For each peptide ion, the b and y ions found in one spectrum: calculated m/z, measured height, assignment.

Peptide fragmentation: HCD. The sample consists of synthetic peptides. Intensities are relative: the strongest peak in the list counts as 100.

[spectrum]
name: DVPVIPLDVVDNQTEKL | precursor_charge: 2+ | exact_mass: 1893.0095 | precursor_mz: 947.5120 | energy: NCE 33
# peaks
132.102 1 y1
215.103 19 b2
260.197 13 y2
312.155 100 b3
389.239 4 y3
411.224 80 b4
490.287 7 y4
524.308 29 b5
618.346 5 y5
621.361 2 b6
685.862 16 y12++
732.389 21 y6
734.445 2 b7
742.404 8 y13++
840.464 3 y15++
847.416 17 y7
946.484 12 y8
1045.552 8 y9
1160.579 10 y10
1273.663 3 y11
1370.716 44 y12

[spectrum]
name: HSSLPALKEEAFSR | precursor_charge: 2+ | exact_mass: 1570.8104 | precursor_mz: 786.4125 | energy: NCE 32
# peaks
175.119 5 y1
225.098 47 b2
262.151 2 y2
312.130 19 b3
425.214 25 b4
433.722 1 y7++
480.257 7 y4
522.267 1 b5
574.309 19 y10++
593.304 3 b6
609.299 7 y5
630.851 3 y11++
674.367 6 y12++
706.388 3 b7
717.883 14 y13++
738.342 8 y6
866.437 12 y7
963.526 1 b9
979.521 8 y8
1050.558 6 y9
1092.568 2 b10
1147.611 100 y10
1260.695 9 y11
1310.674 1 b12
1347.727 28 y12
1434.759 17 y13

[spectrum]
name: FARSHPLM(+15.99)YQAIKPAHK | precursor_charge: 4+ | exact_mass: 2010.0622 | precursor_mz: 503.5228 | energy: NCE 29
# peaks
147.113 35 y1
284.172 6 y2
300.156 18 b5++
348.682 5 b6++
405.224 20 b7++
452.262 30 y4
471.595 45 y12+++
478.742 20 b8++
560.274 14 b9++
576.640 4 b15+++
580.357 15 y5
599.305 100 b5
601.821 9 y10++
622.326 20 b16+++
624.303 38 b10++
658.363 6 y11++
659.822 58 b11++
693.441 9 y6
706.890 10 y12++
716.364 5 b12++
764.478 5 y7

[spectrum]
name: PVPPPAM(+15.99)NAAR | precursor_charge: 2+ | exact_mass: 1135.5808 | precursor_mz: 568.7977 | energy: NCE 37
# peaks
175.119 4 y1
197.128 11 b2
246.156 1 y2
294.181 1 b3
317.193 1 y3
373.684 26 y7++
391.234 1 b4
422.211 100 y8++
431.236 3 y4
470.737 38 y9++
578.271 3 y5
649.309 6 y6
746.361 36 y7
843.414 17 y8
940.467 9 y9

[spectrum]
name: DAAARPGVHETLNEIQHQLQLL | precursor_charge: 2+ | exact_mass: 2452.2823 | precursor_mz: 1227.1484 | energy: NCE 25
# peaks
485.247 16 b5
614.387 9 y5
738.389 5 b8
751.446 26 y6
875.448 4 b9
879.505 7 y7
920.458 13 b17++
984.488 53 b18++
992.589 7 y8
1004.491 8 b10
1041.030 50 b19++
1098.598 3 y19++
1105.059 83 b20++
1105.538 90 b11
1121.631 4 y9
1134.116 5 y20++
1161.601 86 b21++
1169.635 34 y21++
1218.623 100 b12
1235.674 4 y10

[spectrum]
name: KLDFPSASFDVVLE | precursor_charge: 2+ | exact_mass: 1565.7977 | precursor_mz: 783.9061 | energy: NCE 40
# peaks
148.060 66 y1
242.186 4 b2
261.145 100 y2
357.213 15 b3
360.213 2 y3
423.721 4 b8++
504.282 38 b4
554.769 4 b10++
601.334 6 b5
688.366 8 b6
759.404 29 b7
846.436 25 b8
993.504 8 b9
1108.531 100 b10
1207.599 32 b11
1306.668 7 b12

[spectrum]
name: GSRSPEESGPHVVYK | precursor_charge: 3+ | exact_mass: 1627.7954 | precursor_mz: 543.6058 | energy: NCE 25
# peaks
145.061 2 b2
147.113 56 y1
301.162 5 b3
307.648 4 b6++
310.176 22 y2
371.716 28 y6++
372.170 14 b7++
388.194 5 b4
400.227 20 y7++
409.245 10 y3
415.686 6 b8++
443.743 84 y8++
444.196 6 b9++
508.264 18 y9++
508.313 9 y4
561.252 45 b11++
610.786 57 b12++
614.289 29 b6
621.312 4 y11++
645.372 7 y5
660.321 100 b13++
664.828 7 y12++
741.852 81 b14++
742.425 19 y6
743.332 54 b7
799.446 15 y7
830.364 9 b8
886.478 16 y8
887.385 14 b9
1015.521 5 y9

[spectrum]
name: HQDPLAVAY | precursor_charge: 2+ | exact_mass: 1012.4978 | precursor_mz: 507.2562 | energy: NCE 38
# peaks
182.081 90 y1
239.606 1 b4++
253.118 33 y2
266.125 30 b2
296.148 4 b5++
331.666 3 b6++
381.152 62 b3
416.719 1 b8++
478.204 23 b4
591.289 43 b5
662.326 100 b6
761.394 20 b7
832.431 3 b8

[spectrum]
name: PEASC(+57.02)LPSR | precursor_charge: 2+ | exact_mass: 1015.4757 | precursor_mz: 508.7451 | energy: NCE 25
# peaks
175.119 13 y1
227.103 65 b2
298.140 22 b3
359.204 25 y3
460.219 7 y8++
632.318 24 y5
719.350 33 y6
790.388 100 y7
919.430 40 y8

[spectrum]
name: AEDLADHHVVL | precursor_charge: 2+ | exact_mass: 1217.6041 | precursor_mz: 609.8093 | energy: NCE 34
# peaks
132.102 8 y1
201.087 65 b2
231.170 34 y2
316.114 100 b3
429.198 8 b4
445.194 47 b8++
452.256 3 y8++
467.298 13 y4
494.728 37 b9++
500.235 3 b5
509.769 6 y9++
544.262 14 b10++
604.357 14 y5
615.262 2 b6
719.383 8 y6
752.321 17 b7
790.421 20 y7
889.380 78 b8
903.505 9 y8
988.448 24 b9
1018.532 21 y9
1087.517 2 b10
1147.574 1 y10

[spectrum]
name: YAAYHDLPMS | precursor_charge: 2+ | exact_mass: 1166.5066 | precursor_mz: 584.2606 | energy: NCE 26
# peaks
106.050 19 y1
235.108 16 b2
237.090 10 y2
334.143 45 y3
361.151 4 b6++
417.693 8 b7++
466.219 71 b8++
531.739 7 b9++
606.267 5 b5
699.313 5 y6
721.294 13 b6
834.378 100 b7
931.431 8 b8
933.413 20 y8
1004.451 9 y9
1062.471 24 b9